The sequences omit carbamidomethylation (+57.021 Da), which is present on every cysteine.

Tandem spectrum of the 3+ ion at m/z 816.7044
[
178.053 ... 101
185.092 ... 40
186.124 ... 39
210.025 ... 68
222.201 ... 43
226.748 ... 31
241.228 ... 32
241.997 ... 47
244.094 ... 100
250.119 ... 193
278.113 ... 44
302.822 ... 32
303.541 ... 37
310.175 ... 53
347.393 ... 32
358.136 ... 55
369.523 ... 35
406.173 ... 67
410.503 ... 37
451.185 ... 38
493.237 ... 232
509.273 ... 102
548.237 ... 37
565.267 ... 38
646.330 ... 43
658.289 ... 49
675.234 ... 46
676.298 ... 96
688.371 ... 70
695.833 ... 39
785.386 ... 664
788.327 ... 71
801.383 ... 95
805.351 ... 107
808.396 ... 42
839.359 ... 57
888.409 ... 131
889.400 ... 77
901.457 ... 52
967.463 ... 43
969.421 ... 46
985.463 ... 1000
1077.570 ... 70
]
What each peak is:
985.463	y8
493.237	y8(2+)
250.119	a2
888.409	y7
805.351	b7
509.273	y4
244.094	int. QD
676.298	int. PSYEAQ
801.383	y6
788.327	b7-NH3
406.173	b3
358.136	int. NEN
310.175	y2
675.234	b6-NH3
278.113	b2
967.463	y8-H2O
185.092	int. PS
451.185	int. SYEA
548.237	int. PSYEA
Best hit: NYQDGNITTNENVPSYEAQYK
Assignment confidence: probable
Modifications: none | Molecular formula: C105H154N28O40 | Calculated monoisotopic mass: 2447.0877 Da | Mass error: +1.5 ppm | Intensity explained: 59% | Bonds covered: 8 of 20 | Stretches of unproven order: N1-Y2, D4-I7, T8-V13, Y16-E17, A18-Q19, Y20-K21

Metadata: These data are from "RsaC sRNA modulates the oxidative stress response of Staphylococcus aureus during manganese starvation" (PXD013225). organism=Staphylococcus aureus. Sample details: material: cytoplasmic proteins; method: label-free nanoLC-MS/MS. Cleavage enzyme: trypsin.